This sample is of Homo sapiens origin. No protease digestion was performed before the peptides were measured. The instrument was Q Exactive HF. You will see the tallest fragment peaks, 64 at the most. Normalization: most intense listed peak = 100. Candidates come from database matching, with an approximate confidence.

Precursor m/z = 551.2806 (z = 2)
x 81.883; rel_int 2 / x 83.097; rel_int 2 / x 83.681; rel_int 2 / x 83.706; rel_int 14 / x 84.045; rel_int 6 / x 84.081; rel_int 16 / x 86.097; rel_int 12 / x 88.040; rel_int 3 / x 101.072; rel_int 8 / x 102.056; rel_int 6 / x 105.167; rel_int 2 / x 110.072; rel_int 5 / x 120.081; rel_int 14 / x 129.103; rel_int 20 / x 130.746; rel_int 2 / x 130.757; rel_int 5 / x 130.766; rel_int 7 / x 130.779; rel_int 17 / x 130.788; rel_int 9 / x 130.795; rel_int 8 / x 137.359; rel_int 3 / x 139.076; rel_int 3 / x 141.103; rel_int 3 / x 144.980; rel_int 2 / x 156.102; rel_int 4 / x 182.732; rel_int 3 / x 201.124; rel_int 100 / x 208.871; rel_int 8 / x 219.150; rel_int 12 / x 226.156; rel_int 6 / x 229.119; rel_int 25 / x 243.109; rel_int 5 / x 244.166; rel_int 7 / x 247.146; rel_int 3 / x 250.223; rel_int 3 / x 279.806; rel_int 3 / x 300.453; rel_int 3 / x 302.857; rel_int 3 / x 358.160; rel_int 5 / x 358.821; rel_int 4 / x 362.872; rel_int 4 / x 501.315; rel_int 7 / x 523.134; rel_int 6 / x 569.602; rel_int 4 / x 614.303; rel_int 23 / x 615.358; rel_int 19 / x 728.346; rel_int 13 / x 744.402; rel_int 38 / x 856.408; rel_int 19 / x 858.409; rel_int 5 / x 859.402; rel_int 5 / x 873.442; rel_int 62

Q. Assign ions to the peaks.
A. 244.166 y2+ +PK; 501.315 y4+ +TR; 615.358 y5+ +N; 744.402 y6+ +E; 873.442 y7+ +E; 229.119 b2+ +DI; 358.160 b3+ +E; 129.103 y1-H2O+; 226.156 y2-H2O+; 88.040 a1+; 201.124 a2+; 84.045 immonium E-H2O; 84.081 immonium K-NH3; 86.097 immonium L/I; 102.056 immonium E

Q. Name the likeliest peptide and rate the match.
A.
#1 DIEENTRPK, probability 99%

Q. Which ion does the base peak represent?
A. Peak m/z 201.124 -> a2+: the first 2 residues (DI), charge 1+, minus CO.